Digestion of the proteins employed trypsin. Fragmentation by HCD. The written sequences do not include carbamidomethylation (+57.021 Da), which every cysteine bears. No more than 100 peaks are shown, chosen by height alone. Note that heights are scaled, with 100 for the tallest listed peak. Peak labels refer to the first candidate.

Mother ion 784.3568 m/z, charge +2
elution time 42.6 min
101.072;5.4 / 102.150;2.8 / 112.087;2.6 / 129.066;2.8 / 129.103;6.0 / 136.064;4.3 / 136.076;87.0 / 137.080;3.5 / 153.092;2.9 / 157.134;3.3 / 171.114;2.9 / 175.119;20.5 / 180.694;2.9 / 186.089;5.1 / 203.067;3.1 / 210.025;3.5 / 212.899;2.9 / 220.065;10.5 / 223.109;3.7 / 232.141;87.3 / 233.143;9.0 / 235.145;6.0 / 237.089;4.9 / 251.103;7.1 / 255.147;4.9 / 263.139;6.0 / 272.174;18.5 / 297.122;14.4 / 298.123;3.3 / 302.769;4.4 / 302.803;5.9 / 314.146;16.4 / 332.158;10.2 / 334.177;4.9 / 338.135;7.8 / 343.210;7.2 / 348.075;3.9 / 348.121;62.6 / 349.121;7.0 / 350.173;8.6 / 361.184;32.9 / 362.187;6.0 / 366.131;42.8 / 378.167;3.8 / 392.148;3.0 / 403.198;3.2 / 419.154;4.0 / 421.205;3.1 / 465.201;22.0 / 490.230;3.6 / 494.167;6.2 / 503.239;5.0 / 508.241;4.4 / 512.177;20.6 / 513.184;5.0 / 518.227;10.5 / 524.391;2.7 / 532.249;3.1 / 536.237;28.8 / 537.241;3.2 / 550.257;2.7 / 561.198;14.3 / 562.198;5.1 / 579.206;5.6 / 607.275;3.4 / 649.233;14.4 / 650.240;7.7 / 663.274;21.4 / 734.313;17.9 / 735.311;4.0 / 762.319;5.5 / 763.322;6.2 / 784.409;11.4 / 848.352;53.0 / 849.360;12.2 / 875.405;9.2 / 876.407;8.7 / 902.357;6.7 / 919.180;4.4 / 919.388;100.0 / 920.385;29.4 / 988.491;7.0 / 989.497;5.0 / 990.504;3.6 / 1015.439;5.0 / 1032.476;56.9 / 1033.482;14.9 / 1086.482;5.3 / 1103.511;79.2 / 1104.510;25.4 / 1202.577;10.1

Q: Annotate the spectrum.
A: R-NH3 immonium 112.09 | Y immonium 136.08 | Y immonium 13C 137.08 | internal VA 171.11 | y1 175.12 | internal AN 186.09 | b2 203.07 | internal SY-CO 223.11 | internal YV-CO 235.15 | internal SY 251.10 | y2-NH3 255.15 | internal YV 263.14 | y2 272.17 | internal YVA 334.18 | a3 338.14 | y3 343.21 | b3-H2O 348.12 | b3-H2O 13C 349.12 | internal SYV 350.17 | b3 366.13 | b4 465.20 | y4 503.24 | a5 508.24 | b5-H2O 518.23 | b5 536.24 | b5 13C 537.24 | y5 663.27 | y6 734.31 | y6 13C 735.31 | y7 848.35 | y7 13C 849.36 | y8-NH3 902.36 | y8 919.39 | y8 13C 920.39 | y9-NH3 1015.44 | y9 1032.48 | y9 13C 1033.48 | y10-NH3 1086.48 | y10 1103.51 | y10 13C 1104.51 | y11 1202.58

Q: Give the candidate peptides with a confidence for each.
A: DSYVAIANACCAPR
Estimated probability: 0.99

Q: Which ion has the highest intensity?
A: Ion y8 is the peak at m/z 919.388: the last 8 residues (ANACCAPR), charge 1+.

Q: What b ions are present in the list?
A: b2, b3, b4 and b5.

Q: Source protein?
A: Vesicular inhibitory amino acid transporter (Slc32a1, O35633, Mus musculus), residues 184 to 197; it is shared, with other genes numbering 1.

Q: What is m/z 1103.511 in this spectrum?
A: m/z 1103.511 is due to y10, that is, the last 10 residues (AIANACCAPR), charge 1+.